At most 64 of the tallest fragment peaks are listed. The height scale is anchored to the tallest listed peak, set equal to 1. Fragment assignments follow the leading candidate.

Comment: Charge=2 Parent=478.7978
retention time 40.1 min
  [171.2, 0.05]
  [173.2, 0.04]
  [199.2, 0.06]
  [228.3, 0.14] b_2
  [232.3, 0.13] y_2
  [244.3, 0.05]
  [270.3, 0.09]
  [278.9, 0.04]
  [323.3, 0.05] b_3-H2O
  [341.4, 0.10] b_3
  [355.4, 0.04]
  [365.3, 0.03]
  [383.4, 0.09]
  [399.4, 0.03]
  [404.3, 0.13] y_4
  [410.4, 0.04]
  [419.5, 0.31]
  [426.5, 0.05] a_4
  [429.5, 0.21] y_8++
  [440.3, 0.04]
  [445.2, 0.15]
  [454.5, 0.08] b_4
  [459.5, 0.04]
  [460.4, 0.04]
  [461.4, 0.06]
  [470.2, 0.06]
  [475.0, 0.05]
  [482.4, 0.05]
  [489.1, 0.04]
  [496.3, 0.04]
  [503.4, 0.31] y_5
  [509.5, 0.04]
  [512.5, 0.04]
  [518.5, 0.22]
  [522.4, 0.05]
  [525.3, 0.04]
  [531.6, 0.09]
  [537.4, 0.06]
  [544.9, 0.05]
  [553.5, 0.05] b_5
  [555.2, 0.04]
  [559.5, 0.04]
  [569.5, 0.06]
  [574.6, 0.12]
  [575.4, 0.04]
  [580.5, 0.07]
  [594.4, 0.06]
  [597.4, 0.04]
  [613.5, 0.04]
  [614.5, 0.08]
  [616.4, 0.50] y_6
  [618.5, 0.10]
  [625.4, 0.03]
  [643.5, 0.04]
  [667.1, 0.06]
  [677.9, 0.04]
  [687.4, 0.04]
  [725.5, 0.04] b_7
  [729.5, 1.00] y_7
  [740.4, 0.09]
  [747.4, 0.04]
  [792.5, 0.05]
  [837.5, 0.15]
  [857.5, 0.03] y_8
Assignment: VKLIVGDGR
How sure: strong, 95%
Molecular formula: C42H77N13O12
Calculated mass: 955.5815 Da
Matched intensity: 46%

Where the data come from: The material is from Pogona vitticeps. The digest was prepared with trypsin. Analysis was carried out on Orbitrap Fusion Lumos. Fragment tolerance: 0.5 m/z.